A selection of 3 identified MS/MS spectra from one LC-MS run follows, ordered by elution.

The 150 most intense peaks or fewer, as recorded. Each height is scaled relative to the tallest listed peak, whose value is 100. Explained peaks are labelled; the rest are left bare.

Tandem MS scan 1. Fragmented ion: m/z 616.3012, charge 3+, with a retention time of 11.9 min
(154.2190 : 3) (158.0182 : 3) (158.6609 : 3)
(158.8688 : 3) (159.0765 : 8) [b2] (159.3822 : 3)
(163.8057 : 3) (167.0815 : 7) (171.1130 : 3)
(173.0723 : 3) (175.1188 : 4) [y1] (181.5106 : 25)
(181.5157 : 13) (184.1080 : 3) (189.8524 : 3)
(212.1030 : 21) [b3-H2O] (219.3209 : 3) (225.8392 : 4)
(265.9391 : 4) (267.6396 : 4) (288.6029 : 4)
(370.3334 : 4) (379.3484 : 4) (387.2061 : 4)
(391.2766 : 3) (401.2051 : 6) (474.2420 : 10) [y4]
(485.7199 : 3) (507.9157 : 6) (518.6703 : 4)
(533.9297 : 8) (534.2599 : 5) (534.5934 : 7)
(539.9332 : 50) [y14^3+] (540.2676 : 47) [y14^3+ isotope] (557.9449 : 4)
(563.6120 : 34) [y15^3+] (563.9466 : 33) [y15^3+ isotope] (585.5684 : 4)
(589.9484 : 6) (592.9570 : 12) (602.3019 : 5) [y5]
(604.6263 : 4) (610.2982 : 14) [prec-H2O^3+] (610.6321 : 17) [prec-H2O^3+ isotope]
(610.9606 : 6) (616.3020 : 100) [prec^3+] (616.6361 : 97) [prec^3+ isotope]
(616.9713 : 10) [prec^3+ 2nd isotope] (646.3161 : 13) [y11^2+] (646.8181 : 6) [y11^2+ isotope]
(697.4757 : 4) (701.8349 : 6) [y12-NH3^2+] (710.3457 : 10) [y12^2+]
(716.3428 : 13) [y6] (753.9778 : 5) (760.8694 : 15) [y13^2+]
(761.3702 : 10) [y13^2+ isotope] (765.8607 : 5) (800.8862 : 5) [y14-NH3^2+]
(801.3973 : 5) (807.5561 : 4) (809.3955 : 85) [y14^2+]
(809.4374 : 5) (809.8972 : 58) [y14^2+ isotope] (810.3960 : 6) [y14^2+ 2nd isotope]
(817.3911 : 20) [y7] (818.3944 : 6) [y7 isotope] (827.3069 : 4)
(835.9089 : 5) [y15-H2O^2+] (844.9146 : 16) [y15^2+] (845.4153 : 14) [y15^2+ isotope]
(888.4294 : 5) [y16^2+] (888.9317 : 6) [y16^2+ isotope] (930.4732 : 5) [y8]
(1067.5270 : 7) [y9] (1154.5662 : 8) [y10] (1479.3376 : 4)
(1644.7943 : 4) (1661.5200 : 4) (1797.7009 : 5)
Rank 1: ASAPTQHSHLTNQGQNR, confident

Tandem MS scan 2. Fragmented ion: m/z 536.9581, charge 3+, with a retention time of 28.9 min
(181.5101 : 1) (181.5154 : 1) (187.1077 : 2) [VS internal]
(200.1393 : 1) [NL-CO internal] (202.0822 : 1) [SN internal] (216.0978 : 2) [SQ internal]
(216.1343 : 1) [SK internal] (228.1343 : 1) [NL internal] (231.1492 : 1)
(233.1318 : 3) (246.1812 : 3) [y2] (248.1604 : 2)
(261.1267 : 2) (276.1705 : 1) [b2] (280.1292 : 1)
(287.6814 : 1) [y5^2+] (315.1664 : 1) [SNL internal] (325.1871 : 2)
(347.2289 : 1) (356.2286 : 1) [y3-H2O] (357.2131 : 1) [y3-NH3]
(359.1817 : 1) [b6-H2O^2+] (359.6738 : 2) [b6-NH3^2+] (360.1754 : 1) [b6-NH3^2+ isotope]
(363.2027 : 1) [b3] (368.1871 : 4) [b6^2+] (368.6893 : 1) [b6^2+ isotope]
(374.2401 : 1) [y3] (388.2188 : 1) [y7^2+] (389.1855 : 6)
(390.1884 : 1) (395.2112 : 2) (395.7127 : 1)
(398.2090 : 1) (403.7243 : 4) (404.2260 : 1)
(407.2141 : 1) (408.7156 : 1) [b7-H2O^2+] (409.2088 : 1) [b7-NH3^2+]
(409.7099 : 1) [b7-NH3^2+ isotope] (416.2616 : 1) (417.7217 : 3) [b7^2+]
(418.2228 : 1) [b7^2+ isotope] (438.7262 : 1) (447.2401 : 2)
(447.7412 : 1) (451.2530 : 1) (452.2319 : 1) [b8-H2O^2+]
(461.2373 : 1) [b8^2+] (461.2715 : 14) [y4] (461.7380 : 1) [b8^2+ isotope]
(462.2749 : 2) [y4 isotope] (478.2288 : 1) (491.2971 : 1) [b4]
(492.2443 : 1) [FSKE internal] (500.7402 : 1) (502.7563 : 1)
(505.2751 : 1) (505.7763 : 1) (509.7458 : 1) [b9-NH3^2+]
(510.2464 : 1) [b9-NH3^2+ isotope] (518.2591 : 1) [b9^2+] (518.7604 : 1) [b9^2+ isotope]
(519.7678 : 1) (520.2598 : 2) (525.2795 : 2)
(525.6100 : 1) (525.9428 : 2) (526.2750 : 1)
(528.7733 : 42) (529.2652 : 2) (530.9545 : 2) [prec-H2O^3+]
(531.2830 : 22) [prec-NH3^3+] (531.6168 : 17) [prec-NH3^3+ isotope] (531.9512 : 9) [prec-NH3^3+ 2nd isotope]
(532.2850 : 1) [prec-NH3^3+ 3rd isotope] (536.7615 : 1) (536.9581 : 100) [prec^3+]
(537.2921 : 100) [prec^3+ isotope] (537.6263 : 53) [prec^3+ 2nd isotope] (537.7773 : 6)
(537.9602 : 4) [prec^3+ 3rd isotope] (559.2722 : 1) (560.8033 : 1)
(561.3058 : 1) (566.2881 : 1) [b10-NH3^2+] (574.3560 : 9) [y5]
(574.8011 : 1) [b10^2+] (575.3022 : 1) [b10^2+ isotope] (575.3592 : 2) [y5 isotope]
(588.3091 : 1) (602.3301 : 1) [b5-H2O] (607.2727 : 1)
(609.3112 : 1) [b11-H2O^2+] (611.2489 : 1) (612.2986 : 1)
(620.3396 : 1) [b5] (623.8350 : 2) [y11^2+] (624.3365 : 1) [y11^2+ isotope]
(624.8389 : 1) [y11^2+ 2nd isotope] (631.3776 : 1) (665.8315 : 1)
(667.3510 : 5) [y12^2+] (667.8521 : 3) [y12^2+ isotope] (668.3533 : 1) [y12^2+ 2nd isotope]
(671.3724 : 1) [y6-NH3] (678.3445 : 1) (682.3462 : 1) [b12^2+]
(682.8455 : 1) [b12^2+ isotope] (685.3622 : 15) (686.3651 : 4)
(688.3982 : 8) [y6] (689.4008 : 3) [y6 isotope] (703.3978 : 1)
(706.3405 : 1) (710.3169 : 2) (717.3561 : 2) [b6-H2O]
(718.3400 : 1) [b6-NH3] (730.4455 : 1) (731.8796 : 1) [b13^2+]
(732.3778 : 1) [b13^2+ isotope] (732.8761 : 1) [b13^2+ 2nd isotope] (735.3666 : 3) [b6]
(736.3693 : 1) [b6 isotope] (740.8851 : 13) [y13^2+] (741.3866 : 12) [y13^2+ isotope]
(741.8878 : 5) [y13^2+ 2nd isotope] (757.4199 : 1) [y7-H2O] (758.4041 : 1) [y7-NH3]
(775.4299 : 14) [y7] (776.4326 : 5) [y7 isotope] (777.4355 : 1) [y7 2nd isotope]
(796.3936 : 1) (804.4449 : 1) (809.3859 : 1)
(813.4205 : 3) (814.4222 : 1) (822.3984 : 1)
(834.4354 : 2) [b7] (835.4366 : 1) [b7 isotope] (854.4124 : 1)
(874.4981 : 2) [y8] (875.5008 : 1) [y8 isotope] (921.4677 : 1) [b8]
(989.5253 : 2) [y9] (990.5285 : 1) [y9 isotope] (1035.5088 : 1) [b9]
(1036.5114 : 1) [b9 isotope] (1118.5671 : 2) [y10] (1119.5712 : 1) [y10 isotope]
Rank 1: KFSKEDVSNLSQVK, confident

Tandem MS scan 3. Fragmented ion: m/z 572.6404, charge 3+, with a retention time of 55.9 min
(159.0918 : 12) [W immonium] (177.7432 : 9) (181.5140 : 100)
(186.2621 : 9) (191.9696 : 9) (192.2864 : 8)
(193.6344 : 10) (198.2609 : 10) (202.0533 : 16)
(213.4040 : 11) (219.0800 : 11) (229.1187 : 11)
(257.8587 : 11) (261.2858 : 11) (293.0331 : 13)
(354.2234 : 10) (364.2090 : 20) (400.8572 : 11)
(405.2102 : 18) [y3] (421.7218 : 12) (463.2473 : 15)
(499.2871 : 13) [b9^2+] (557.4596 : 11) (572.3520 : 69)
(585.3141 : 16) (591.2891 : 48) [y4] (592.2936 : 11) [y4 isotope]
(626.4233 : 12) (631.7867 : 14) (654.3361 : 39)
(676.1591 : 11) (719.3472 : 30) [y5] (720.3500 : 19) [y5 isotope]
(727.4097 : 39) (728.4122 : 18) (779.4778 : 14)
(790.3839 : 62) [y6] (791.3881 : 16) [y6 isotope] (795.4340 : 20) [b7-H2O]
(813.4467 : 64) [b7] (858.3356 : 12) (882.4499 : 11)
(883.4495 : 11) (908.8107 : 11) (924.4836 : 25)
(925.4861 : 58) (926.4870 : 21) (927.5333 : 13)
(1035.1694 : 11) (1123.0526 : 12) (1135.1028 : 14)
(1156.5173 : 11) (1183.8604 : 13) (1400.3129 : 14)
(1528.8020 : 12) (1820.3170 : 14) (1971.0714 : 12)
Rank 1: EELRTAIIAQWTER, probable

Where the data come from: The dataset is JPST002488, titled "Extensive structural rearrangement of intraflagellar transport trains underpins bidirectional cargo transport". Taxon: Chlamydomonas reinhardtii. Proteolysis: trypsin. Instrument used: Orbitrap Eclipse.